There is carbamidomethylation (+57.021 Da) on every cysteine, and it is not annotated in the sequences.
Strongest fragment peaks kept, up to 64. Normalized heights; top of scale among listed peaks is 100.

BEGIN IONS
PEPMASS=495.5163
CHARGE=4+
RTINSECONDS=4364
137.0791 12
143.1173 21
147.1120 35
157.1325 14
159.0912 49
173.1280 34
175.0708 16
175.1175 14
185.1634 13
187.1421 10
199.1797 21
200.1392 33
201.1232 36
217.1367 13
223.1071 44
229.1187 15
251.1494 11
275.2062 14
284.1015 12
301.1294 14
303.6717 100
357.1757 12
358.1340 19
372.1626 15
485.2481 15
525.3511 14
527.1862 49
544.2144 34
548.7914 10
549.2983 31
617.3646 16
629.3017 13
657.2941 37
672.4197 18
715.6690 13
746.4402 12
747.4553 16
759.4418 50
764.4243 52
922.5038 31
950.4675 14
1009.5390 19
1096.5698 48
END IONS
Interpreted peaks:
m/z 147.1120: y1
m/z 275.2062: y2
m/z 525.3511: y4
m/z 672.4197: y5
m/z 759.4418: y6
m/z 922.5038: y7
m/z 1009.5390: y8
m/z 1096.5698: y9
m/z 548.7914: y9(2+)
m/z 301.1294: b2
m/z 544.2144: b4
m/z 657.2941: b5
m/z 284.1015: b2-NH3
m/z 527.1862: b4-NH3
m/z 629.3017: a5
m/z 173.1280: IS-CO internal
m/z 175.0708: SS internal
m/z 201.1232: IS internal
m/z 229.1187: DI internal
m/z 251.1494: HL internal
m/z 357.1757: QDI internal
m/z 358.1340: NQD internal
m/z 372.1626: SFH internal
m/z 485.2481: SFHL internal
m/z 159.0912: immonium W
First choice: WNQDIIISSYSFHLKK (99%)
Modified residues: none
Precursor mass error: +2.4 ppm
Matched intensity: 58%
Cleavages seen: 11 of 15
Source protein: APC family permease (IGS65_007290, A0AAX1K164)
Position in protein: 599-614
Neutral mass: 1978.036 Da
Order not fixed by the main ion series: W1-N2, Q3-D4, H13-L14

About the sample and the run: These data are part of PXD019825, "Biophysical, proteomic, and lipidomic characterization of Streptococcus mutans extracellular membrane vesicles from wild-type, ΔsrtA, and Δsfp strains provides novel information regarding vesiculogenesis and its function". Source species: Streptococcus mutans serotype C. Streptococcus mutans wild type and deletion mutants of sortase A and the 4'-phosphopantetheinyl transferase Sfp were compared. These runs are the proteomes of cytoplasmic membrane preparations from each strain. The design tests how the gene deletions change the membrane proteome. Digest: trypsin. The experiment used Q Exactive HF as its mass spectrometer.